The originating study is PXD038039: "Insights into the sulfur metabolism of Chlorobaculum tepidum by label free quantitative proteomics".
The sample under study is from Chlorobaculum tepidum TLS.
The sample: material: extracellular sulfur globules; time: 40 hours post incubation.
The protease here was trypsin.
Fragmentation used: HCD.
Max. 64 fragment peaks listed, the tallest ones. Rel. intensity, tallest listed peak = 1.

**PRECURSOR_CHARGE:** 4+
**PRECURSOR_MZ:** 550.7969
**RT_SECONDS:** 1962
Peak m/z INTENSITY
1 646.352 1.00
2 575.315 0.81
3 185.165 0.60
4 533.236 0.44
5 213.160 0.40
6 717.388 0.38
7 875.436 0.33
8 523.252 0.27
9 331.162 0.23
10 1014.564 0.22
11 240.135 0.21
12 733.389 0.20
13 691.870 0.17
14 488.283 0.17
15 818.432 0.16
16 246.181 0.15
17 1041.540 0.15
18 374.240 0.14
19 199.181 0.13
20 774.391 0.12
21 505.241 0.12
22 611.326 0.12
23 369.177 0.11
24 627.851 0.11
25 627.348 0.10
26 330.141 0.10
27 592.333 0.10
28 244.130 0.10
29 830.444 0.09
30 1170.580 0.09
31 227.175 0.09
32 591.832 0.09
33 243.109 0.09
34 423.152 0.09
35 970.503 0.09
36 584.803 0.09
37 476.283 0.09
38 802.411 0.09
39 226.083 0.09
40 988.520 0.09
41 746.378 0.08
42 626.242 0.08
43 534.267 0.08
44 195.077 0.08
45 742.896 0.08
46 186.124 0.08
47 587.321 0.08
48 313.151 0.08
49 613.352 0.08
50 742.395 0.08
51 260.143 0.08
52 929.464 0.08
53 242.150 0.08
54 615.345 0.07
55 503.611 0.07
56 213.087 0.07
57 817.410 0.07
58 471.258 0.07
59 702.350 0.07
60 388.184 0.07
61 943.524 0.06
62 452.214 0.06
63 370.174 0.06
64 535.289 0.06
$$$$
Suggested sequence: LVMKDDKIAPAAETAASNGAVK
Estimated confidence: 0.99
Could also be: none close
Formula: C94H162N26O32S; Monoisotopic mass: 2199.1569 Da; Backbone bonds with an ion: 15 of 21; Order not fixed by the main ion series: L1-V2, M3-D5, P10-A11, G19-A20, V21-K22
Labelled peaks: 185.165: a2, 213.160: b2, 240.135: int. APA, 243.109: int. NGA, 244.130: int. KD, 246.181: y2, 260.143: int. MK, 330.141: int. ASNG, 331.162: int. TAAS, 369.177: int. PAAE, 374.240: y4, 471.258: y5-17, 488.283: y5, 575.315: y6, 584.803: y13-18^2, 587.321: b5, 591.832: b11^2, 592.333: b11^2 isotope, 627.348: b12^2, 627.851: b12^2 isotope, 646.352: y7, 691.870: b13^2, 702.350: b6, 717.388: y8, 733.389: b14-18^2, 742.395: b14^2, 742.896: b14^2 isotope, 818.432: y9, 830.444: b7, 929.464: y10-18, 943.524: b8, 1014.564: b9